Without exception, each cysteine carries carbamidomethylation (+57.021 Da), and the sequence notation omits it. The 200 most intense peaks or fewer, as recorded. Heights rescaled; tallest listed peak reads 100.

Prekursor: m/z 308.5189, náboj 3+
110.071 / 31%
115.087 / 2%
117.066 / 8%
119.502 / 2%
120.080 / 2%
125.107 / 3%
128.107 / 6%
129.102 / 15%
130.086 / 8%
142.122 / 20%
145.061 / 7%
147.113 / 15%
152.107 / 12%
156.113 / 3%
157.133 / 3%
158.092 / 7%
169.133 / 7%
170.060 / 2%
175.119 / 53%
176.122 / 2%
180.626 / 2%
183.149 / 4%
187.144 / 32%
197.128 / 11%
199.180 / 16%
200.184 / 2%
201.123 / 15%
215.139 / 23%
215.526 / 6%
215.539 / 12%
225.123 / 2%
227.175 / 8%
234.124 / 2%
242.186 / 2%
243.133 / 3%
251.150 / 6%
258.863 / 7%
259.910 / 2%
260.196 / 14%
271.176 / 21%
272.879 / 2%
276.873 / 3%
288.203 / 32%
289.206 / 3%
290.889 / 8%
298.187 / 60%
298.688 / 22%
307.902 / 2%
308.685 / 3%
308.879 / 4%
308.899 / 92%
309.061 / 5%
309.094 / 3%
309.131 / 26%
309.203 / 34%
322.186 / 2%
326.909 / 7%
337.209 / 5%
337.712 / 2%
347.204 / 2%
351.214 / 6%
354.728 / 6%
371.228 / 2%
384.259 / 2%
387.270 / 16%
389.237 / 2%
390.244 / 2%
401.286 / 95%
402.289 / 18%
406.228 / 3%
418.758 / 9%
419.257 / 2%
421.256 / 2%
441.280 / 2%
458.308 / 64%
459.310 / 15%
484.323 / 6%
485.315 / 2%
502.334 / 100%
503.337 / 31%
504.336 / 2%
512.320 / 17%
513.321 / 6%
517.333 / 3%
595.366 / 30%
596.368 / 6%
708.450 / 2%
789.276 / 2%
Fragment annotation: 110.07: immonium H, 117.07: a_2, 145.06: b_2, 158.09: y_1-NH3, 175.12: y_1, 176.12: y_1 M+1, 199.18: int LL-CO, 200.18: int LL-CO M+1, 227.18: int LL, 251.15: int LH, 271.18: y_2-NH3, 288.20: y_2, 289.21: y_2 M+1, 298.19: y_5 2+, 298.69: y_5 2+ M+1, 322.19: int ALH, 354.73: y_6 2+, 384.26: y_3-NH3, 390.24: y_7 2+, 401.29: y_3, 402.29: y_3 M+1, 418.76: y_8 2+, 419.26: y_8 2+ M+1, 421.26: int LHGL, 441.28: y_4-NH3, 458.31: y_4, 459.31: y_4 M+1, 595.37: y_5, 596.37: y_5 M+1, 708.45: y_6
Candidate peptides:
1) SGALHGLLR [near certain]
Modified residues: none | Molecular formula: C40H70N14O11 | Monoisotopic mass: 922.5348 Da | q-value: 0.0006 | Order taken from the database: none

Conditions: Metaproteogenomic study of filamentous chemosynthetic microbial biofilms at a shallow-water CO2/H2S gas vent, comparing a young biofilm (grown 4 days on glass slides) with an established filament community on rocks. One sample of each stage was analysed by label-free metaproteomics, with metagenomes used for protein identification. Recorded for this sample: organism: microbial mat metagenome (Epsilon- and Gammaproteobacteria); material: filamentous microbial biofilm; setting: shallow-water marine gas vent, about 3 m depth; extract: total protein, Laemmli buffer and urea, in-gel trypsin digest; method: label-free nanoLC-MS/MS, C18, Q Exactive HF, data-dependent acquisition. Proteins were cut into peptides with trypsin.